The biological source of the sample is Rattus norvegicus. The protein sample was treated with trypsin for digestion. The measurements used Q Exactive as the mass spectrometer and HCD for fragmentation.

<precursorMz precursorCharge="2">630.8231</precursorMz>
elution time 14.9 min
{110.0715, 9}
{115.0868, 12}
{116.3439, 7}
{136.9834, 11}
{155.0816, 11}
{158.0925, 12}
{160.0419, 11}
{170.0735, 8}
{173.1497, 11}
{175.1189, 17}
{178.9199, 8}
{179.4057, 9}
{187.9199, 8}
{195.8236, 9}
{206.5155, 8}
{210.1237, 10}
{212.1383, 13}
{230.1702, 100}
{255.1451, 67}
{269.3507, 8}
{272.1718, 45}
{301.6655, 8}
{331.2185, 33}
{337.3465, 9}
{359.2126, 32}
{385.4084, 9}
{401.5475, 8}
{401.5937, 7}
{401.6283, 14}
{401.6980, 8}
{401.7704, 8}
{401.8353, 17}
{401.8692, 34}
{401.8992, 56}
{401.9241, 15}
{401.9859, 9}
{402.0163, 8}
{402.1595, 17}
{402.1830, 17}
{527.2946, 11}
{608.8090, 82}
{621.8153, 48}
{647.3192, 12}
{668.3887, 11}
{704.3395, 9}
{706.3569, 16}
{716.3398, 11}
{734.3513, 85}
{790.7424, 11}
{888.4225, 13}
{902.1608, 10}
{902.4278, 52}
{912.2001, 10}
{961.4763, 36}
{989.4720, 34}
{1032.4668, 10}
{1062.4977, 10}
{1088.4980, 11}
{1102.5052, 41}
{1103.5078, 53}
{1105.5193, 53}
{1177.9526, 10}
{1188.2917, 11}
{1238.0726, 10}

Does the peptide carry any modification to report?
Yes, it is modified: a TMT 6/10/11-plex tag on the N-terminus.

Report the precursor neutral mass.
1259.632 Da, i.e. (m/z − 1.00728) × 2.

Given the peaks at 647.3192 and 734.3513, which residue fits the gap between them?
A difference of 87.0321 is observed; it matches serine (S), residue mass 87.0320.

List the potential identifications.
1) [+229.1629]-EGSSGSPGTPR (confidence 0.99)

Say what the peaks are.
158.09,y1-NH3
175.12,y1
230.17,cleaved tag
255.15,y2-NH3
272.17,y2
331.22,a1
359.21,b1
527.29,y5
621.82,precursor-H2O^2
647.32,b5
706.36,a6
716.34,b6-H2O
734.35,b6
888.42,b8
902.43,y10
961.48,a9
989.47,b9